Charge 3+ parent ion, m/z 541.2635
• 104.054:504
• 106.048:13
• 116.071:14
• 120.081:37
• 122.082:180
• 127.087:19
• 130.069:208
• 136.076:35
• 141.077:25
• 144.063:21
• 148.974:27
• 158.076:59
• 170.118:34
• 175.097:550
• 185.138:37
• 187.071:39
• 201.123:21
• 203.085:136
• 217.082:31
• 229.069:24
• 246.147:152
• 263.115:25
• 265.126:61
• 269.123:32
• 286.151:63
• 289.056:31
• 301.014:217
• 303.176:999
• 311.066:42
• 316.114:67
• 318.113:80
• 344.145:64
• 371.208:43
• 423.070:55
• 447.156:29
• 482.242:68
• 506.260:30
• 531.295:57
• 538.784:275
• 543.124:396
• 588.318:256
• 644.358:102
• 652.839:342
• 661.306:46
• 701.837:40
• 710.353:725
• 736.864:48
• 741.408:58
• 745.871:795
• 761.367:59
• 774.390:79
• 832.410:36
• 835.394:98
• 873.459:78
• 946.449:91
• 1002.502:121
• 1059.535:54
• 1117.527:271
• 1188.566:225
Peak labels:
mz,ion
303.18,y2 +QR
482.24,y8(2+)
538.78,y9(2+) +I
588.32,y10(2+) +V
652.84,y11(2+) +E
710.35,y12(2+) +D
745.87,y13(2+) +A
203.09,b2 +MA
318.11,b3 +D
447.16,b4 +E
286.15,y2-17
761.37,y6-17
832.41,y7-17
946.45,y8-17
1059.54,y9-17
701.84,y12-17(2+)
736.86,y13-18(2+)
187.07,int AD
316.11,int ADE
344.15,int DEV
104.05,immonium M
120.08,immonium F
Candidates, best first: {"MADEVINAGRFDQR": 0.99}
Molecular formula: C67H108N22O23S; Calculated mass: 1620.7678 Da; Error: +0.5 ppm; Bonds covered: 7 of 13; Peptide ends: one end was not made by the enzyme

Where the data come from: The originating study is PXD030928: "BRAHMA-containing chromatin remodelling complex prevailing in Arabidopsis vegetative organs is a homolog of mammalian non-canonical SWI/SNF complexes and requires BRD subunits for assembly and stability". Biological source: Arabidopsis thaliana. Recorded for this sample: strain: Col-0; extract: GFP-Trap immunoprecipitate, on-bead tryptic digest. The digesting enzyme was trypsin. Data were collected on Orbitrap Exploris 480.